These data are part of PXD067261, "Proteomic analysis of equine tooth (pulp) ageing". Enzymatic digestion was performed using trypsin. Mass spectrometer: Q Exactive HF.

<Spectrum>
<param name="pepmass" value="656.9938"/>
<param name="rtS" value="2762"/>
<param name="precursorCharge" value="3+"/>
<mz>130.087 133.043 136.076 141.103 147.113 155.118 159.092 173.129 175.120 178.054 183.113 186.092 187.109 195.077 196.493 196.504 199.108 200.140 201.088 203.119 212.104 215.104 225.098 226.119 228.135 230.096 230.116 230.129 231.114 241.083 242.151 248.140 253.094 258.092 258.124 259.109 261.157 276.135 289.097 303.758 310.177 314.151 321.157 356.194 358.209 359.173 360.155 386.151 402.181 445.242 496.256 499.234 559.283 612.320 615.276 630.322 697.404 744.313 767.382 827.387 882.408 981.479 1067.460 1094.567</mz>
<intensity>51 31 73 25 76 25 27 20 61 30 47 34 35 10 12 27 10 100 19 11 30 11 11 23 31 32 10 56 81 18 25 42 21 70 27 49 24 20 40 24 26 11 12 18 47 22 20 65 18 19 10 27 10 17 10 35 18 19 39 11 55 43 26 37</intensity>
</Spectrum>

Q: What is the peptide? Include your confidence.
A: {"QFTPC[Carbamidomethyl]QLLVDHANSPNK": 0.99}

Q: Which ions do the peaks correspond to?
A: y1 (147.113); y2 (261.157); y3 (358.209); y4 (445.242); y5 (559.283); y6 (630.322); y7 (767.382); y8 (882.408); y9 (981.479); y10 (1094.567); b2 (276.135); y1-NH3 (130.087); b2-H2O (258.124); b2-NH3 (259.109); b3-H2O (359.173); b3-NH3 (360.155); b6-H2O (744.313); a2 (248.140); internal-PC[Carbamidomethyl]Q (386.151); internal-C[Carbamidomethyl]QL (402.181); internal-PC[Carbamidomethyl]QL (499.234); internal-PC[Carbamidomethyl]QLL (612.320); C(cam) immonium (133.043)

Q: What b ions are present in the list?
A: b2.

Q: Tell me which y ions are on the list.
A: y1, y2, y3, y4, y5, y6, y7, y8, y9 and y10.

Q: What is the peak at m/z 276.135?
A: You are looking at b2 at m/z 276.135, which corresponds to the first 2 residues (QF), charge 1+.

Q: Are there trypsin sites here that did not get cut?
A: Count: 0.